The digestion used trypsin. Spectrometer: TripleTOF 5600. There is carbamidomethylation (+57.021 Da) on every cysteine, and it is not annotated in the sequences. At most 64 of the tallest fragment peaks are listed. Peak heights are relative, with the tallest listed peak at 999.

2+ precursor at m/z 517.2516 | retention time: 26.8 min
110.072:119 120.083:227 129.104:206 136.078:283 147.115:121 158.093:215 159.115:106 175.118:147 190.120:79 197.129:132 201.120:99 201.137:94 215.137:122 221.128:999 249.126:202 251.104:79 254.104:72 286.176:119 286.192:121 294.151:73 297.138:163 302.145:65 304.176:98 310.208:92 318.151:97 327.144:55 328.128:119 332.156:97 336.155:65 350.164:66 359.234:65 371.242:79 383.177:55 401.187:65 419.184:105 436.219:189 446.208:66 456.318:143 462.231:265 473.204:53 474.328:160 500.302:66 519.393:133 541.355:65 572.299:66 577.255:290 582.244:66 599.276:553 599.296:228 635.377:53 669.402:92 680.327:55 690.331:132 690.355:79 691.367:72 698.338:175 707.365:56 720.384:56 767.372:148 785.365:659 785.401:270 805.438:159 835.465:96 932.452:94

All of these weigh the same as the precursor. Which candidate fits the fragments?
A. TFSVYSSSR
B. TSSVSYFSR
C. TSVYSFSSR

A = TFSVYSSSR.

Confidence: 99%
Identified fragments: 221.128: a2, 785.365: y7, 599.276: y5, 136.078: Imm-Y, 120.083: Imm-F, 158.093: y1-NH3, 249.126: b2, 436.219: y4, 698.338: y6, 767.372: y7-H2O, 175.118: y1, 419.184: y4-NH3, 318.151: b3-H2O, 332.156: y3-NH3, 932.452: y8, 251.104: internal YS, 582.244: y5-NH3, 336.155: b3, 680.327: y6-H2O